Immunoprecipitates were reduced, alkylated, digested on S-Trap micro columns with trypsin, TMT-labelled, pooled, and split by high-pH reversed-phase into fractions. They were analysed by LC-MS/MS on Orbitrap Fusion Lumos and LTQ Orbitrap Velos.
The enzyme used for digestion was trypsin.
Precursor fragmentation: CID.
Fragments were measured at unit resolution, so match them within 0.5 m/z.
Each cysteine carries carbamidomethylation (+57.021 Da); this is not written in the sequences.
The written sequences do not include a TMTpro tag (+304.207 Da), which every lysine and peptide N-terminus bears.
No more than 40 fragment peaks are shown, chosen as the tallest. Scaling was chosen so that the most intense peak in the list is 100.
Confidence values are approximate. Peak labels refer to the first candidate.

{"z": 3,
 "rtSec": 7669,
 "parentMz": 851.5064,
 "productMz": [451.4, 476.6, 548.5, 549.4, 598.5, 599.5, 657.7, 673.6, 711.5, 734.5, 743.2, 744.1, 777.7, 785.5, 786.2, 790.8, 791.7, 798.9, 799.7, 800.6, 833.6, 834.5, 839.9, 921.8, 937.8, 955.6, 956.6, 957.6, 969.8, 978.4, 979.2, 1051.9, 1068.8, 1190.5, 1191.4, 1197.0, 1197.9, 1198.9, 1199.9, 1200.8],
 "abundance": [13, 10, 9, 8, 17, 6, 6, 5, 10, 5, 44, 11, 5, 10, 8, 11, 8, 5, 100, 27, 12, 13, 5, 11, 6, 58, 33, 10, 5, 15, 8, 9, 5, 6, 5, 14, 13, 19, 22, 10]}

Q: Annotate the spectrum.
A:
* 451.4 = y(1)
* 476.6 = b(3) 2+
* 598.5 = y(2)
* 599.5 = y(2) 13C
* 657.7 = b(6) 2+
* 711.5 = y(3)
* 743.2 = b(8) 2+
* 799.7 = b(9) 2+
* 921.8 = b(11) 2+
* 955.6 = y(5)
* 956.6 = y(5) 13C
* 978.4 = b(12) 2+
* 1051.9 = b(13) 2+
* 1068.8 = y(6)
* 1199.9 = b(5)
* 1200.8 = b(5) 13C

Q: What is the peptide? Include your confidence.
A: VKDTFNGNLPFLFK
How sure: 99%

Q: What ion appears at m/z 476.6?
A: m/z 476.6 corresponds to b(3) 2+, i.e. the first 3 residues (VKD), charge 2+.

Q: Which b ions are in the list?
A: b3, b5, b6, b8, b9, b11, b12 and b13.